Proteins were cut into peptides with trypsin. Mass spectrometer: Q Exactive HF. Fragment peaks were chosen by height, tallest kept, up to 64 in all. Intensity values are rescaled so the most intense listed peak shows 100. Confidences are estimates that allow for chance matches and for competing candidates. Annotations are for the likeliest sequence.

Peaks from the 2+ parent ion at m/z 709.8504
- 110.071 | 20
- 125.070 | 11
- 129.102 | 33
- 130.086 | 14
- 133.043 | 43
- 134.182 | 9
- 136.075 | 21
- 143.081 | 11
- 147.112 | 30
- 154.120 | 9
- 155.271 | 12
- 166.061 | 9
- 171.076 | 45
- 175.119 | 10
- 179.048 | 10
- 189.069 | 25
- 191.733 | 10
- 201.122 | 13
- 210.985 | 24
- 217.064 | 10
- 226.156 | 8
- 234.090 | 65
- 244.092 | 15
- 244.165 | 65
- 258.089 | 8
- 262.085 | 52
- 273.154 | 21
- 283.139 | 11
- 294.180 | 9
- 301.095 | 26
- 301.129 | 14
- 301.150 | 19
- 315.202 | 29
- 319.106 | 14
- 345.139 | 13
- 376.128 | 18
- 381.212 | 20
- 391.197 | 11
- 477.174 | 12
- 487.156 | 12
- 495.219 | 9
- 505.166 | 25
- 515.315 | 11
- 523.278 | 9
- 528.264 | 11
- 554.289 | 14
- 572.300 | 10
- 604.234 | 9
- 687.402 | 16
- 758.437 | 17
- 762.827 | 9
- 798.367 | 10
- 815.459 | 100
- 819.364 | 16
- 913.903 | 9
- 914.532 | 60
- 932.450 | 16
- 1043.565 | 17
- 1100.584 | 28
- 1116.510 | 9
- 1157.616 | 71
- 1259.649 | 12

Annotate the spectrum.
y1 +K at 147.112, y2 +P at 244.165, y3 +A at 315.202, y5 +SL at 515.315, y7 +TA at 687.402, y8 +A at 758.437, y9 +G at 815.459, y10 +V at 914.532, y11 +E at 1043.565, y12 +G at 1100.584, y13 +G at 1157.616, b2 +C(cam)T at 262.085, b3 +G at 319.106, b4 +G at 376.128, b5 +E at 505.166, b6 +V at 604.234, y1-H2O at 129.102, y1-NH3 at 130.086, y2-H2O at 226.156, b3-H2O at 301.095, b5-H2O at 487.156, a1 at 133.043, a2 at 234.090, a5 at 477.174, int(SL) at 201.122, int(GGE) at 244.092, int(GATA) at 301.150, int(TGGE) at 345.139

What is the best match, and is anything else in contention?
C(cam)TGGEVGATASLAPK 99%

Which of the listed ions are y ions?
y1, y2, y3, y5, y7, y8, y9, y10, y11, y12 and y13.

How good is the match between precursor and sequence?
theoretical_mz=709.8508; error=-0.6 ppm.